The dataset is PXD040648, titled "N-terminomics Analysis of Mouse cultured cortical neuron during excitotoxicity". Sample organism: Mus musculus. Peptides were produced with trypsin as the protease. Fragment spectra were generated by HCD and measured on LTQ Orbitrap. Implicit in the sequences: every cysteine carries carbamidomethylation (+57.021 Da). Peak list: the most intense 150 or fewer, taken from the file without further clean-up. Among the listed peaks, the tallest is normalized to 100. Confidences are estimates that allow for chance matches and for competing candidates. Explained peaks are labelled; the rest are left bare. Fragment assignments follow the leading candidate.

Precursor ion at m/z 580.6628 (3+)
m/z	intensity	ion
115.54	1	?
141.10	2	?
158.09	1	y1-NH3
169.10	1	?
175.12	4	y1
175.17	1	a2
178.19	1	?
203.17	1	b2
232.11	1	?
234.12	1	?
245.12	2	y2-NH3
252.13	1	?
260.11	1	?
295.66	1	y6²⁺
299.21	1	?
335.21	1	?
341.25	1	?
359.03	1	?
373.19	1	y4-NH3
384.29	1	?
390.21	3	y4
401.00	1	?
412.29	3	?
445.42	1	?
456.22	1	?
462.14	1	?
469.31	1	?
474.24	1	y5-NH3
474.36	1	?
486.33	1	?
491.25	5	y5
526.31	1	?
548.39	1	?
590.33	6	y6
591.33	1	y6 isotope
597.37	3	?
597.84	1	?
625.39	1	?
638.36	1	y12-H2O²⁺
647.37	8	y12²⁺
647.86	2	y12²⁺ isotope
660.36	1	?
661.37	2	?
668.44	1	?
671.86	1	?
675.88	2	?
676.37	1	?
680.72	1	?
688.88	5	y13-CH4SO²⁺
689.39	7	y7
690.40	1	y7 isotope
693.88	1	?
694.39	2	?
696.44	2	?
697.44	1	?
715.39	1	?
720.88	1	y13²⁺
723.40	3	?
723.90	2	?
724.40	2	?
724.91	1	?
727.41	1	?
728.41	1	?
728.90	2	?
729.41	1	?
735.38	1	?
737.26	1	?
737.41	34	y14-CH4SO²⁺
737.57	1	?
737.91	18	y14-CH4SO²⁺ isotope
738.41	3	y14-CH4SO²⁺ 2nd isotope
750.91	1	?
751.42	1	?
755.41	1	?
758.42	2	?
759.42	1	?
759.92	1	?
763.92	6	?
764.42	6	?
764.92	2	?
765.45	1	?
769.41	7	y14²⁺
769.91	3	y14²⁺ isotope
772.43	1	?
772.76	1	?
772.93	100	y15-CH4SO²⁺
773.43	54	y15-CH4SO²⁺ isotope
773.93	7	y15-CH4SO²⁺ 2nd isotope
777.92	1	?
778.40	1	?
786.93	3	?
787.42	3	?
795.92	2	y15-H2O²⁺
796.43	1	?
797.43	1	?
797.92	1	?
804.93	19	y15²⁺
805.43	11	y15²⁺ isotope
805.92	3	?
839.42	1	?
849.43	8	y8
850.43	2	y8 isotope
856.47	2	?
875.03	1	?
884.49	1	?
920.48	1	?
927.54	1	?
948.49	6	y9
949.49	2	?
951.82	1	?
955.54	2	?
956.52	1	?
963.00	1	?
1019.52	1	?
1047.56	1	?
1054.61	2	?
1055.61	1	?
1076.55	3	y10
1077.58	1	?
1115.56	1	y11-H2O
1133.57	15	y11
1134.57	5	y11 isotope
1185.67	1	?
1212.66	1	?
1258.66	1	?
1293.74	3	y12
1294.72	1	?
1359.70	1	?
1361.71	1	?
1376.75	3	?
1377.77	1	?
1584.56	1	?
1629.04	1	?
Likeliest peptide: [+32.0564]-VAPM[+15.9949]K[+32.0564]GQVCVVTGASR [0.90]
Modified residues: a deuterated dimethyl label on the N-terminus, oxidation on M4 and a deuterated dimethyl label on K5; Chemical formula: C73H122[2H]8N22O22S2; Calculated monoisotopic mass: 1738.9674 Da; Error: -0.5 ppm; Protein match: Dehydrogenase/reductase SDR family member 1 (Dhrs1, Q99L04); Taxon: Mus musculus